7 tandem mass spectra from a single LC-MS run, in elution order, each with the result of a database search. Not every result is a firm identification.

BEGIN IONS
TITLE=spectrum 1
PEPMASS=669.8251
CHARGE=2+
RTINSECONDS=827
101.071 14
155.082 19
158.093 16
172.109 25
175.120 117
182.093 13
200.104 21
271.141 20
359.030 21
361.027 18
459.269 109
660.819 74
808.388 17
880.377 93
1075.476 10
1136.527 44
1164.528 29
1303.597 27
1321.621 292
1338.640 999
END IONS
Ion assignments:
| m/z | ion |
|---|---|
| 175.120 | y1 |
| 459.269 | y5 |
| 200.104 | b2 |
| 271.141 | b3 |
| 880.377 | b8 |
| 1164.528 | b12 |
| 158.093 | y1-NH3 |
| 182.093 | b2-H2O |
| 1075.476 | b11-H2O |
| 101.071 | a1 |
| 172.109 | a2 |
| 1136.527 | a12 |
| 660.819 | precursor-H2O 2+ |
| 1338.640 | precursor |
Assignment: QAAQSEKDAAAAR, carrying a sodium ion in place of a proton (+21.982 Da) at an undetermined site (prob. 40%)

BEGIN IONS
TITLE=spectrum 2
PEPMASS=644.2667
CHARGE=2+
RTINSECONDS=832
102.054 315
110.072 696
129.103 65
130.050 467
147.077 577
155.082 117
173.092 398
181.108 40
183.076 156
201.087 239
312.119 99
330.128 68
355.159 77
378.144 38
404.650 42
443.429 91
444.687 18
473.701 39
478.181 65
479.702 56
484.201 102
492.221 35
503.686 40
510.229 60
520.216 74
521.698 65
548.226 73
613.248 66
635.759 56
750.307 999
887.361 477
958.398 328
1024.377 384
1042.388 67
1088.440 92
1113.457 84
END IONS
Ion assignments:
| m/z | ion |
|---|---|
| 147.077 | y1 |
| 484.201 | y4 |
| 613.248 | y5 |
| 750.307 | y6 |
| 887.361 | y7 |
| 958.398 | y8 |
| 479.702 | y8 2+ |
| 201.087 | b2 |
| 330.128 | b3 |
| 478.181 | b8 2+ |
| 1042.388 | b9 |
| 521.698 | b9 2+ |
| 130.050 | y1-NH3 |
| 183.076 | b2-H2O |
| 312.119 | b3-H2O |
| 520.216 | b5-H2O |
| 1024.377 | b9-H2O |
| 102.054 | a1 |
| 173.092 | a2 |
| 635.759 | precursor-NH3 2+ |
| 110.072 | imm(H) |
Assignment: EAEAHHEESVQ plus a sodium ion in place of a proton (+21.982 Da), site not determined (prob. 90%)
Source protein: V-type ATP synthase alpha chain (atpA, A0AA87NS60)

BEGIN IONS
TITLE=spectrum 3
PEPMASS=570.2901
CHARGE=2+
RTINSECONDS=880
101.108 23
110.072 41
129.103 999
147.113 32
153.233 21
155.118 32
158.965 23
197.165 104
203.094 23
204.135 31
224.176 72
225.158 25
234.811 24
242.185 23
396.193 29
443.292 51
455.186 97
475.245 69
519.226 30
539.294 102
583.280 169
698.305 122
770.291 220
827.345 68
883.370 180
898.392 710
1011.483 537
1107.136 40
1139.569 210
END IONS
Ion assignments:
| m/z | ion |
|---|---|
| 147.113 | y1 |
| 204.135 | y2 |
| 698.305 | y7 |
| 827.345 | y8 |
| 898.392 | y9 |
| 1011.483 | y10 |
| 242.185 | b2 |
| 129.103 | y1-H2O |
| 224.176 | b2-H2O |
| 225.158 | b2-NH3 |
| 101.108 | a1 |
| 1139.569 | precursor |
Assignment: KLAEDSAAQGK and a sodium ion in place of a proton (+21.982 Da), position not fixed by the fragments (prob. 90%)

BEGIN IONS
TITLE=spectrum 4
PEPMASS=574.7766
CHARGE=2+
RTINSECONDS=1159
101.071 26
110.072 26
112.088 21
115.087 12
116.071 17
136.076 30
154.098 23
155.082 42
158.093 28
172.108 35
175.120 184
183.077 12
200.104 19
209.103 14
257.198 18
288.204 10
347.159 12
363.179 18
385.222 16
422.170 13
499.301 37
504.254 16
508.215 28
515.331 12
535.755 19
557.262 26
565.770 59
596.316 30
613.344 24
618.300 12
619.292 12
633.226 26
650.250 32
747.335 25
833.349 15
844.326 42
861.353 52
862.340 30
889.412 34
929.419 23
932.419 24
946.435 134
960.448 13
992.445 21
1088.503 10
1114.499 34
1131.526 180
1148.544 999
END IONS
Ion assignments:
| m/z | ion |
|---|---|
| 175.120 | y1 |
| 288.204 | y2 |
| 499.301 | y4 |
| 613.344 | y5 |
| 200.104 | b2 |
| 650.250 | b6 |
| 861.353 | b8 |
| 158.093 | y1-NH3 |
| 385.222 | y3-NH3 |
| 596.316 | y5-NH3 |
| 747.335 | y6-NH3 |
| 932.419 | y8-NH3 |
| 183.077 | b2-NH3 |
| 633.226 | b6-NH3 |
| 844.326 | b8-NH3 |
| 101.071 | a1 |
| 172.108 | a2 |
| 833.349 | a8 |
| 565.770 | precursor-H2O 2+ |
| 1148.544 | precursor |
| 112.088 | imm(R-NH3) |
Assignment: QAANENPNIR with a sodium ion in place of a proton (+21.982 Da); the site is not settled (prob. 90%)
Source protein: Cyclohex-1-ene-1-carbonyl-CoA dehydrogenase (HMPREF9195_00088, A0AA87THK4)

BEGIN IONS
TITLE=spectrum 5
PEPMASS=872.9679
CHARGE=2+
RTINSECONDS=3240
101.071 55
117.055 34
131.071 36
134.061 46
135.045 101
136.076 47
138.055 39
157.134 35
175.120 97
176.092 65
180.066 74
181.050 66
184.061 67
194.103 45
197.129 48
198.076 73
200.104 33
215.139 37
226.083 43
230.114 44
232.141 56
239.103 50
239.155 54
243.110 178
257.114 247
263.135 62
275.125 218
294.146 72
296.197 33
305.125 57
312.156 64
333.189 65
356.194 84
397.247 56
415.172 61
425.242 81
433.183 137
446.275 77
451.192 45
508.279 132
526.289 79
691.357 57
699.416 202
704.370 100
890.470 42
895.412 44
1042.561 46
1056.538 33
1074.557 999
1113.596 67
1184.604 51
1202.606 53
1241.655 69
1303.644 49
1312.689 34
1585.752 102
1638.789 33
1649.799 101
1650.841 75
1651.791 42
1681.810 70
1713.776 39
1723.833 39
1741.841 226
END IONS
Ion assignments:
| m/z | ion |
|---|---|
| 175.120 | y1 |
| 699.416 | y6 |
| 1042.561 | y9 |
| 1113.596 | y10 |
| 1241.655 | y11 |
| 1312.689 | y12 |
| 101.071 | imm(Q) |
Assignment: TAM[+15.9949]LAQANTQPQSVIR (prob. 70%)

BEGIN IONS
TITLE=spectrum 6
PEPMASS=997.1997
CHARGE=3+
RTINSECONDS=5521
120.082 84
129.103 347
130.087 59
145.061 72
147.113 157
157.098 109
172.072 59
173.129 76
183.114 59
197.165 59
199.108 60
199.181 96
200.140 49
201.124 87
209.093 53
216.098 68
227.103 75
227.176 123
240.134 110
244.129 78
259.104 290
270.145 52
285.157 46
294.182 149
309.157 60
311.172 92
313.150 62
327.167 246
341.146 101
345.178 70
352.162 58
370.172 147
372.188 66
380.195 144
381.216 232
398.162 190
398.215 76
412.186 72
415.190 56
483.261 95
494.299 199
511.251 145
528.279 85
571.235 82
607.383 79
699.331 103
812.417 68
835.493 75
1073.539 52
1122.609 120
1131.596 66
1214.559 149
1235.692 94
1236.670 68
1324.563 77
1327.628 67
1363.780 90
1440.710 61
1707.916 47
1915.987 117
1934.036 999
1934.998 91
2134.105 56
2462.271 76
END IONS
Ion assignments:
| m/z | ion |
|---|---|
| 147.113 | y1 |
| 294.182 | y2 |
| 381.216 | y3 |
| 494.299 | y4 |
| 607.383 | y5 |
| 835.493 | y7 |
| 1122.609 | y10 |
| 1235.692 | y11 |
| 1363.780 | y12 |
| 1707.916 | y15 |
| 1934.036 | y17 |
| 157.098 | b2 |
| 311.172 | b4 |
| 130.087 | y1-NH3 |
| 1915.987 | y17-H2O |
| 129.103 | a2 |
| 145.061 | internal GS |
| 172.072 | internal GN |
| 173.129 | internal SI-CO |
| 183.114 | internal SI-H2O |
| 199.108 | internal PE-CO |
| 199.181 | internal II-CO |
| 201.124 | internal SI |
| 209.093 | internal PE-H2O |
| 216.098 | internal NT |
| 227.103 | internal PE |
| 227.176 | internal II |
| 341.146 | internal PEN |
| 345.178 | internal GSIS |
| 370.172 | internal PGNT |
| 571.235 | internal PENTE |
| 699.331 | internal PENTEK |
| 120.082 | imm(F) |
Assignment: GVPGNTAGSISIPENTEKLTADDIILSFK as its M+2 isotope (prob. 98%)
Molecular formula: C131H215N33O46
Calculated monoisotopic mass: 2986.5499 Da
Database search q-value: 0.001
Source protein: Ig-like domain-containing protein (HMPREF9195_00510, A0AA87TFS6)

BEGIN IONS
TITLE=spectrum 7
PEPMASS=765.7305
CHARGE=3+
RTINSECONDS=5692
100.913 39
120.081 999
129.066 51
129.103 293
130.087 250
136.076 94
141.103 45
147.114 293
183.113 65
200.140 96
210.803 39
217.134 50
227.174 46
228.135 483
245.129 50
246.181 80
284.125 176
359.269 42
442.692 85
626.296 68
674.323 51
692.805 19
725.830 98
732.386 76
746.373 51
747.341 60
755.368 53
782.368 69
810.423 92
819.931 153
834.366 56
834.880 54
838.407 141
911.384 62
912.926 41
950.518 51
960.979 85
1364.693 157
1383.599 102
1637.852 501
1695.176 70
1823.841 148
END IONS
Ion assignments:
| m/z | ion |
|---|---|
| 147.114 | y1 |
| 246.181 | y2 |
| 359.269 | y3 |
| 1637.852 | y15 |
| 960.979 | y18 2+ |
| 129.066 | b2 |
| 228.135 | b3 |
| 755.368 | b8 |
| 1383.599 | b13 |
| 1823.841 | b18 |
| 129.103 | y1-H2O |
| 130.087 | y1-NH3 |
| 810.423 | y15-H2O 2+ |
| 200.140 | a3 |
| 217.134 | internal FP-CO |
| 227.174 | internal LL |
| 245.129 | internal FP |
| 284.125 | internal PAD |
| 120.081 | imm(F) |
Assignment: AGVFPADPFQSLDQVGVGLLVK with a calcium ion in place of two protons (+37.947 Da) (unlocalised) (prob. 40%)

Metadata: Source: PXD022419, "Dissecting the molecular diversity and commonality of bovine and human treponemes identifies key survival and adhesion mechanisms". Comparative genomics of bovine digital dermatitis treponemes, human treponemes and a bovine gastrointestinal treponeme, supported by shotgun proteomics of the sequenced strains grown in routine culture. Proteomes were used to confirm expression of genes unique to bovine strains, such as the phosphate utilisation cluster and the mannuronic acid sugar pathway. Recorded for this sample: organism: Treponema sp. T19; material: cell pellet. Proteins were digested with trypsin. The measurements were made on Q Exactive.